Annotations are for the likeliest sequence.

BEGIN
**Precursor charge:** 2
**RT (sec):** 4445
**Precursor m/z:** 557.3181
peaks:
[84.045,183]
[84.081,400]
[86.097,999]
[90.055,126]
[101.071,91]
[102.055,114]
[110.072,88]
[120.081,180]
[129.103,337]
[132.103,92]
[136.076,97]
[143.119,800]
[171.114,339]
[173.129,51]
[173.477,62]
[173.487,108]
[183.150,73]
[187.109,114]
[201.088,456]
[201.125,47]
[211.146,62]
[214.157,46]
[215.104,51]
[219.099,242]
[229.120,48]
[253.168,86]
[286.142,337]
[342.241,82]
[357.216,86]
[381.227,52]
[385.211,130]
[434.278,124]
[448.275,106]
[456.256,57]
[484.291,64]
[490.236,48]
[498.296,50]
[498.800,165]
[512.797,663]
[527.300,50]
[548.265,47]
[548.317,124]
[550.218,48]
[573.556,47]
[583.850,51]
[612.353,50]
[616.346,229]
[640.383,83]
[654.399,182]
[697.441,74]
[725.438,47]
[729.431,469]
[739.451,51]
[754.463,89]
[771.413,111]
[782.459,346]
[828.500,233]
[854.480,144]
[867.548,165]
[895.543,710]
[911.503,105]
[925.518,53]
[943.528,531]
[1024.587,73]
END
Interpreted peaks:
90.055 y_1 +A
219.099 y_2 +E
616.346 y_5 +RQI
729.431 y_6 +L
828.500 y_7 +V
943.528 y_8 +D
171.114 b_2 +GL
286.142 b_3 +D
385.211 b_4 +V
498.296 b_5 +L
654.399 b_6 +R
782.459 b_7 +Q
895.543 b_8 +I
448.275 b_8 2+
1024.587 b_9 +E
512.797 b_9 2+
201.088 y_2-H2O
925.518 y_8-H2O
143.119 a_2
357.216 a_4
754.463 a_7
867.548 a_8
548.317 precursor-H2O 2+
187.109 internal DV-CO
201.125 internal LD-CO
215.104 internal DV
229.120 internal LD
484.291 internal DVLR
527.300 internal RQIE
84.045 imm. E-H2O
86.097 imm. L/I
101.071 imm. Q
102.055 imm. E
What it could be:
1) GLDVLRQIEA [99%]
PTMs: none; Formula: C48H84N14O16; Calculated mass: 1112.6190 Da; Precursor mass error: +2.4 ppm; Bond coverage: 8 of 9; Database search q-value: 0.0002; Protein: Peptidyl-prolyl cis-trans isomerase E (PPIE, Q9UNP9); Position in protein: 271-280; Organism: Homo sapiens; Neutral mass: 1112.622 Da; Order taken from the database: G1-L2

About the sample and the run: Sample species: Homo sapiens. Sample details: run type: fraction series; strain: SK-N-MC expressing HLA-A*02:01; material: cells; health: Ewing sarcoma; treatment: interferon gamma; dose: 100 IU/mL; time: 24 h; extract: HLA class I peptides (bb7.2 immunoprecipitation); fraction: 3. No protease was added before measurement. Mass spectrometer Orbitrap Fusion, fragmentation HCD.